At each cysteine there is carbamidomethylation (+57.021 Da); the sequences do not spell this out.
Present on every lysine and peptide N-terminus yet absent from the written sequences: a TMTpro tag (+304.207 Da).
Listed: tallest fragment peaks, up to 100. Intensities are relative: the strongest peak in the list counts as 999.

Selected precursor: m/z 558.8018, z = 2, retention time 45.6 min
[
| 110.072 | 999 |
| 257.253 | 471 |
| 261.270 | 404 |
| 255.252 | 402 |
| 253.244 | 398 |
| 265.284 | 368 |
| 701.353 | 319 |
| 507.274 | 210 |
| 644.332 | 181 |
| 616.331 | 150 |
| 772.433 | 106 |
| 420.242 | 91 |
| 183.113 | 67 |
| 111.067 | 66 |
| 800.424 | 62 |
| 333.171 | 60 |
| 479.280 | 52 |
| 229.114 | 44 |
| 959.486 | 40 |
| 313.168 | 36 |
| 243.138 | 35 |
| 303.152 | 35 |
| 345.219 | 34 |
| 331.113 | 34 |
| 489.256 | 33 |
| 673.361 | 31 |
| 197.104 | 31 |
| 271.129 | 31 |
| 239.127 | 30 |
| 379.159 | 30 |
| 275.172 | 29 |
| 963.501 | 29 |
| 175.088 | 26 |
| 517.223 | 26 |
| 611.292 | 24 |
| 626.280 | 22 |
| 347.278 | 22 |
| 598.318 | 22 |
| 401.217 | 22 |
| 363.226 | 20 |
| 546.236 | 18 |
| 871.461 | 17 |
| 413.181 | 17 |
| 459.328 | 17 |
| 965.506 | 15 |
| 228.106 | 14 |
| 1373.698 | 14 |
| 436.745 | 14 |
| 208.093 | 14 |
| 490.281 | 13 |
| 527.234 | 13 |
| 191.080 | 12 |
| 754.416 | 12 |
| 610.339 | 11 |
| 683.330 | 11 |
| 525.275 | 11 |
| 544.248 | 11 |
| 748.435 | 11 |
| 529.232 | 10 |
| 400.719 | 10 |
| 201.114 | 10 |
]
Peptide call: DSHGVAQV [probable, 95%]
Chemical formula: C41[13C]7H78N12[15N]2O16; Mass error: -0.5 ppm; Share of listed intensity explained: 39%; Bond coverage: 6 of 7; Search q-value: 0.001; Measured neutral mass: 1115.589 Da; Termini: one end was not made by the enzyme
What each peak is:
  110.072 imm. H
  400.719 b5++
  420.242 b1
  479.280 a2
  507.274 b2
  644.332 b3
  673.361 a4
  701.353 b4
  772.433 a5
  800.424 b5
  871.461 b6

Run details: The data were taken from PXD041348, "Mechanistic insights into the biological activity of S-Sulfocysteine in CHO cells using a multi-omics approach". The sample under study is from Cricetulus griseus. Recorded for this sample: run type: fraction series; strain: CHO-K1 GS; material: cells; extract: tryptic peptides, high pH reversed-phase fraction; fraction: fraction 1. The proteins were cleaved with trypsin. Acquisition instrument: timsTOF Pro.